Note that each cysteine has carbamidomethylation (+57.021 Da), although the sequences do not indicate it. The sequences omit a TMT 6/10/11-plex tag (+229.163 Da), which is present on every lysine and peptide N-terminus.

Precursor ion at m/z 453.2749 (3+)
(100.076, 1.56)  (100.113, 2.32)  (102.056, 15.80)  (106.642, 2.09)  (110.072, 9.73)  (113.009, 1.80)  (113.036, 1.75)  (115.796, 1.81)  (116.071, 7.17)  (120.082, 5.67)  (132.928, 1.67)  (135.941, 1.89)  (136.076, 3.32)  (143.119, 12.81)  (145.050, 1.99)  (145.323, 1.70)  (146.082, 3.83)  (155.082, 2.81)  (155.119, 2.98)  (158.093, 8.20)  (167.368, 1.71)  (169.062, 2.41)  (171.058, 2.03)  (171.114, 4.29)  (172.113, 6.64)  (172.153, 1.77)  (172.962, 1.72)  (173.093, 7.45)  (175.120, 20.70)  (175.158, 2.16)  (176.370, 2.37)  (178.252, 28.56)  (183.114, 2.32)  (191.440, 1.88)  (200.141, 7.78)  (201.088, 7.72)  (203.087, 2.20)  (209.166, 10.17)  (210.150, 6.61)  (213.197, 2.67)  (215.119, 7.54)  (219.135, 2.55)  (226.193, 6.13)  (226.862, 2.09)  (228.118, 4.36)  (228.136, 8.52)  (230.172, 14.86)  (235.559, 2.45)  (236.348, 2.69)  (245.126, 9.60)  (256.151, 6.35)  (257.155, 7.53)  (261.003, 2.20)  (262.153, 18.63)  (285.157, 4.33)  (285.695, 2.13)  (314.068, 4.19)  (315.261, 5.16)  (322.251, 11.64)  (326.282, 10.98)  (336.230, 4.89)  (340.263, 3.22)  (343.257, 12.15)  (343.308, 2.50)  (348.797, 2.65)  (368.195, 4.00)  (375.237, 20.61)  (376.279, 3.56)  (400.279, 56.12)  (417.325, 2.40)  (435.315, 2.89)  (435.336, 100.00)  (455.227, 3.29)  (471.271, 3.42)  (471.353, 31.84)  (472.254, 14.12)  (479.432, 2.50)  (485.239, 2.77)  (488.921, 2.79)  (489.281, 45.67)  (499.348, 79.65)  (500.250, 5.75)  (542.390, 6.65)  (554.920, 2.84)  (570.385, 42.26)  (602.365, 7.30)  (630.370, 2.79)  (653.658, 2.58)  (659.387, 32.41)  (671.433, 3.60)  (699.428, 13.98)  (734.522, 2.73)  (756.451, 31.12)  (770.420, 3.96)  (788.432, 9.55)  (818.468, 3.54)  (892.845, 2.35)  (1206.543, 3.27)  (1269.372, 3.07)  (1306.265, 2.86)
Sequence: LGVAEGLNLSR
Confidence: 99%
Close rivals: none in contention
Modified residues: only the fixed ones
Bond coverage: 10 of 10
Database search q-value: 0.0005
From protein: Phosphoribosylaminoimidazole-succinocarboxamide synthase (purC, B8FP01)
Location: 105-115
Organism: Desulfitobacterium hafniense
Measured neutral mass: 1356.803 Da
Peak assignments:
m/z 102.056: immonium E
m/z 143.119: internal VA-CO
m/z 158.093: y1-NH3
m/z 171.114: internal VA
m/z 173.093: internal AE-CO
m/z 175.120: y1
m/z 200.141: internal LN-CO
m/z 201.088: internal AE
m/z 228.136: internal LN
m/z 230.172: tag ion
m/z 245.126: y2-NH3
m/z 262.153: y2
m/z 285.157: internal GLN
m/z 315.261: a1
m/z 343.257: b1
m/z 375.237: y3
m/z 400.279: b2
m/z 471.271: y4-H2O
m/z 471.353: a3
m/z 472.254: y4-NH3
m/z 489.281: y4
m/z 499.348: b3
m/z 542.390: a4
m/z 570.385: b4
m/z 602.365: y5
m/z 659.387: y6
m/z 671.433: a5
m/z 699.428: b5
m/z 756.451: b6
m/z 770.420: y7-H2O
m/z 788.432: y7

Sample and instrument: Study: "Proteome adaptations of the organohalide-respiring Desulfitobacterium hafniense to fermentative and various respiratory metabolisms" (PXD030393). The sample was prepared from Desulfitobacterium hafniense DCB-2. Sample conditions: strain: DCB-2; material: cells; extract: OFF-Gel peptide fraction; fraction: 08. Protease used: trypsin. Fragmentation: HCD; instrument: Orbitrap Fusion Lumos.